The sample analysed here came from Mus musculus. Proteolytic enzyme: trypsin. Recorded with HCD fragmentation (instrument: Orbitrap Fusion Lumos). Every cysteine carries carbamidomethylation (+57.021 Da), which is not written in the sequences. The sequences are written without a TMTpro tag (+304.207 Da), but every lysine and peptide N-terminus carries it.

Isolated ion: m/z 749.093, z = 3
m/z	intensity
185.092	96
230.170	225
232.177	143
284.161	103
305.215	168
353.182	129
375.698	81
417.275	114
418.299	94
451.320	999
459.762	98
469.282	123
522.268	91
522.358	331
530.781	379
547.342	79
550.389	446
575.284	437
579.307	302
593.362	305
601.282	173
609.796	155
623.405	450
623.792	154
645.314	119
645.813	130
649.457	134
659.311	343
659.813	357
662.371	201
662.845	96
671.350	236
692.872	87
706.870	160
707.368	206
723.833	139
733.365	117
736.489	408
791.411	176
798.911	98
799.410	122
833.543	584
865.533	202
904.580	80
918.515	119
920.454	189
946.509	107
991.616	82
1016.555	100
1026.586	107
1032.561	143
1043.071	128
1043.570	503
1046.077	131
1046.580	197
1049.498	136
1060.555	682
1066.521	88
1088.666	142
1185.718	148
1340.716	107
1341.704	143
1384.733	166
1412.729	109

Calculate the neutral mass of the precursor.
Mass (neutral) 2244.257 Da, computed as (m/z − 1.00728) × 3.

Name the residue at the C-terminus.
Lysine, i.e. K.

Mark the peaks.
y_1 +K	451.320
y_2 +V	550.389
y_3 +V	649.457
y_4 +S	736.489
y_5 +P	833.543
y_5++	417.275
y_6 +A	904.580
y_7 +S	991.616
y_8 +P	1088.666
y_9 +P	1185.718
y_9++	593.362
b_3++ +CRE	375.698
b_5 +PV	946.509
b_6 +N	1060.555
b_6++	530.781
b_7++ +P	579.307
b_9 +PS	1341.704
b_9++	671.350
b_10 +A	1412.729
b_10++	706.870
b_12++ +PS	798.911
b_3-NH3	733.365
b_6-NH3++	522.268
a_5	918.515
a_6	1032.561
a_10	1384.733
internal PS	185.092
internal PSV	284.161
internal PPSA	353.182
whole tag	305.215
b_10++ isotope	707.368
b_12++ isotope	799.410

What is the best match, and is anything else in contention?
#1 CREPVNPPSAPSVVK [almost certain]